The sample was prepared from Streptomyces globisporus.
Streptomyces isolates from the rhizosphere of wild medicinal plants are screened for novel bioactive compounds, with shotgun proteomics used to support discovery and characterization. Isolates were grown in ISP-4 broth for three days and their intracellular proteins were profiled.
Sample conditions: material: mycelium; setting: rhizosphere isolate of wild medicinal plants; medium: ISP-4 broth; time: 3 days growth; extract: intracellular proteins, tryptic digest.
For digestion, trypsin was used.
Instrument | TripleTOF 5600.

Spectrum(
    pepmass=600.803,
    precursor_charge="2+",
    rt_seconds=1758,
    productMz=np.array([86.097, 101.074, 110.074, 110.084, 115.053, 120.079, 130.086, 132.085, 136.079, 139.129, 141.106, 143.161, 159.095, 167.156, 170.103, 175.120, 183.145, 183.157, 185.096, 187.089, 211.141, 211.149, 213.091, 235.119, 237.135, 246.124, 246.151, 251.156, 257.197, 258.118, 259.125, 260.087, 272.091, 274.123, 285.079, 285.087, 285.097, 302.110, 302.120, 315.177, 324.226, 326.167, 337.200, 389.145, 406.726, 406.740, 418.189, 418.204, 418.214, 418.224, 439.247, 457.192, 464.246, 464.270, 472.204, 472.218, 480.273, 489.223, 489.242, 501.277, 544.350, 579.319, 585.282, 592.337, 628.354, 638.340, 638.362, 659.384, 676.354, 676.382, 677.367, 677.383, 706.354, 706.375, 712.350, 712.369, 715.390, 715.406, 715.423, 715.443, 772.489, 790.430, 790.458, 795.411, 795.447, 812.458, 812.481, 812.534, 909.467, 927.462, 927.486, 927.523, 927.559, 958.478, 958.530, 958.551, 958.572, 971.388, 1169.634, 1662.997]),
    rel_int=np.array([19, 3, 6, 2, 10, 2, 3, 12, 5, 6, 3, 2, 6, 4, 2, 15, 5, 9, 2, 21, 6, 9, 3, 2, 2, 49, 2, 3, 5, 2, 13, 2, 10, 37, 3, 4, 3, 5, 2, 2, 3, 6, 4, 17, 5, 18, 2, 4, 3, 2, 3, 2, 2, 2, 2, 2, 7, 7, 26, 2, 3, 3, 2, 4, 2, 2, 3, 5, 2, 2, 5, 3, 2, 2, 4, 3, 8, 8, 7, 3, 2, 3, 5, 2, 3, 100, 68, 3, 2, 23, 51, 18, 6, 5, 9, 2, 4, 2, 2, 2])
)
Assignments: 175.120 is y1, 418.204 is y3, 489.242 is y4, 715.406 is y6, 812.458 is y7, 406.740 is y7²⁺, 927.486 is y8, 464.246 is y8²⁺, 274.123 is b2, 389.145 is b3, 712.369 is b6, 472.218 is y4-NH3, 795.447 is y7-NH3, 909.467 is y8-H2O, 246.124 is a2, 324.226 is internal PLL, 86.097 is immonium L/I
Top candidate: SWDPLLAQDR
Match confidence: 99%
PTMs: none
Formula: C53H81N15O17
Intensity explained: 45%
Bond coverage: 6 of 9
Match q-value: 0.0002
Residues whose order the peaks leave open: S1-W2, Q8-D9